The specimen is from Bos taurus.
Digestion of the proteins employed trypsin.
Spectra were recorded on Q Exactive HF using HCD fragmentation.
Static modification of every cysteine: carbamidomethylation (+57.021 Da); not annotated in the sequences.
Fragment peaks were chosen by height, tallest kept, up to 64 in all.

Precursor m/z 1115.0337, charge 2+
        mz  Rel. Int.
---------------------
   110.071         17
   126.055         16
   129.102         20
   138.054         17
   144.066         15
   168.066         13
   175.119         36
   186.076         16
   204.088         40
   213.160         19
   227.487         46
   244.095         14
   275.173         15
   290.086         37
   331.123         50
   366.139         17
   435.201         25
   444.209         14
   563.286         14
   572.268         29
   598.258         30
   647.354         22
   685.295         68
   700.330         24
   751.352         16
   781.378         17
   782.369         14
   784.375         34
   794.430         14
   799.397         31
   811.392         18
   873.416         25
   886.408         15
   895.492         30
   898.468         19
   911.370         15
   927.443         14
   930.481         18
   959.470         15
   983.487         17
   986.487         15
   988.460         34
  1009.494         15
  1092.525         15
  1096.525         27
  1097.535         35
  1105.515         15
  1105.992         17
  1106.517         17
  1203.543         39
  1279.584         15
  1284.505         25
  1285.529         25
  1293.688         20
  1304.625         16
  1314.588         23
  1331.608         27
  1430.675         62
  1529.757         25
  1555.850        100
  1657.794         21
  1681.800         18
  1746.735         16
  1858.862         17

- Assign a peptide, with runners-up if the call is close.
  SDQLQQVVQSQGFVSYCQK
Conf.: near certain, 99%

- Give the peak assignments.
  y5 at 685.295; y12 at 1430.675; b3 at 331.123; y10 at 1203.543; b10-NH3 isotope at 1097.535; y6 at 784.375; y8 at 988.460; b7 at 799.397; y4 at 598.258; b5 at 572.268; y11 at 1331.608; b10-NH3 at 1096.525; y3 at 435.201; y13 at 1529.757; b6 at 700.330; y11-NH3 at 1314.588; y14 at 1657.794; y1-H2O at 129.102; b8 at 898.468; b7-H2O at 781.378; parent-NH3^2+ at 1106.517; b9-NH3 at 1009.494; y2 at 275.173; int DQ at 244.095; b4 at 444.209; b7-NH3 at 782.369

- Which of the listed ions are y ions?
  y2, y3, y4, y5, y6, y8, y10, y11, y12, y13 and y14.

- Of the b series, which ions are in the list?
  b3, b4, b5, b6, b7 and b8.

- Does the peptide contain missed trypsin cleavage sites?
  It has none.